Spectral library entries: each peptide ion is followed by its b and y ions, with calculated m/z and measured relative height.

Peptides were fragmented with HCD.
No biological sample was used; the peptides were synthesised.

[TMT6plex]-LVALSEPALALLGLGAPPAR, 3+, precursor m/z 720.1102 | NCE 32
(175.12 5) y1
(343.21 3) y3
(343.25 3) b1
(440.26 96) y4
(442.32 3) b2
(511.30 24) y5
(513.36 4) b3
(568.32 77) y6
(626.44 15) b4
(681.40 24) y7
(713.48 7) b5
(738.43 100) y8
(842.52 61) b6
(851.51 30) y9
(964.59 14) y10
(1010.61 42) b8
(1035.63 9) y11
(1123.69 9) b9
(1148.71 3) y12
(1194.73 18) b10
(1307.81 5) b11

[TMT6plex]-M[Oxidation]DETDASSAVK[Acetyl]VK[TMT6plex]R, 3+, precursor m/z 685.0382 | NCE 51
(175.12 100) y1
(377.21 4) b1
(401.28 8) y4++
(450.81 5) y5++
(486.33 13) y6++
(492.23 9) b2
(529.85 12) y7++
(532.38 13) y2
(573.36 8) y8++
(608.88 22) y9++
(621.28 7) b3
(631.45 8) y3
(666.40 14) y10++
(801.55 10) y4
(837.35 9) b5
(900.62 9) y5
(971.66 9) y6
(1058.69 13) y7
(1145.72 11) y8
(1216.76 5) y9
(1331.78 6) y10

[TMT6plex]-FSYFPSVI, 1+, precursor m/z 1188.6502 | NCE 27
(377.24 9) b1
(415.26 6) y4
(464.27 11) b2
(562.32 4) y5
(627.33 38) b3
(774.40 100) b4
(871.46 3) b5
(958.49 10) b6
(1057.56 23) b7

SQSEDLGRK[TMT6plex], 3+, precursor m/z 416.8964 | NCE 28
(216.10 11) b2
(295.20 4) y3++
(351.74 28) y4++
(376.28 6) y1
(409.26 12) y5++
(473.78 12) y6++
(517.30 100) y7++
(581.32 3) y8++

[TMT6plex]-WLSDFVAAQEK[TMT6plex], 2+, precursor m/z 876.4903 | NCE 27
(376.28 64) y1
(416.25 74) b1
(505.32 27) y2
(529.33 62) b2
(616.37 21) b3
(633.38 29) y3
(704.41 34) y4
(731.39 100) b4
(775.45 52) y5
(874.52 17) y6
(878.46 24) b5
(977.53 29) b6
(1021.59 49) y7
(1048.57 19) b7
(1119.60 10) b8
(1136.61 8) y8
(1223.65 21) y9
(1247.66 7) b9
(1336.73 17) y10
(1376.70 9) b10